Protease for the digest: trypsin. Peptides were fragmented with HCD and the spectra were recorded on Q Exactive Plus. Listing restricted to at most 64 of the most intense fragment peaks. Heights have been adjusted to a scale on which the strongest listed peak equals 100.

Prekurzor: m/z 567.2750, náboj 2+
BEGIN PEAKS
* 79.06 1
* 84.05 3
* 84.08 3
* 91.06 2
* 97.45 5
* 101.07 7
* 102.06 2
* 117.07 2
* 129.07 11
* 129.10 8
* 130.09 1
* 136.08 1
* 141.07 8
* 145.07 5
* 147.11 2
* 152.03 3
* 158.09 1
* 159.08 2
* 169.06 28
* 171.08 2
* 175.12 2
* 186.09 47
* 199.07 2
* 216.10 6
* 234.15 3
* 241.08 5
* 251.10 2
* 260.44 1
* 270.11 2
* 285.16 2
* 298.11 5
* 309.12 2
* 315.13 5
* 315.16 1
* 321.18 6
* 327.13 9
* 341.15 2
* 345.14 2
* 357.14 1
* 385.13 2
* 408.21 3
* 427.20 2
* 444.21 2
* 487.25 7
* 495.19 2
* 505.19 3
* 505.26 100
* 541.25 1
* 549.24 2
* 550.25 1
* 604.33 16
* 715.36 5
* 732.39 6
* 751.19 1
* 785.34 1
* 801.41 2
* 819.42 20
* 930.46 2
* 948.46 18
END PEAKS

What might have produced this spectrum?
1. GQESQVPSSSK 0.99

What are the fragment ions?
{"y5": 505.26, "b2": 186.09, "b2-NH3": 169.06, "y8": 819.42, "y9": 948.46, "y6": 604.33, "QES-H2O internal": 327.13, "y1-H2O": 129.10, "y5-H2O": 487.25, "immonium Q": 101.07, "SQ internal": 216.10, "y7": 732.39, "y3": 321.18, "y7-NH3": 715.36, "b3": 315.13, "b3-NH3": 298.11, "y4": 408.21, "immonium E-H2O": 84.05, "immonium K-NH3": 84.08, "y2": 234.15, "y9-H2O": 930.46, "ESQV internal": 444.21, "QES internal": 345.14, "y1": 147.11, "b4-NH3": 385.13, "immonium E": 102.06, "y8-H2O": 801.41, "y1-NH3": 130.09, "SQV internal": 315.16, "a2": 158.09}

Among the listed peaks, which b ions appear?
b2 and b3.

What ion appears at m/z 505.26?
The peak at m/z 505.26 comes from y5, that is, the last 5 residues (PSSSK), charge 1+.

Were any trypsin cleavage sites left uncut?
No.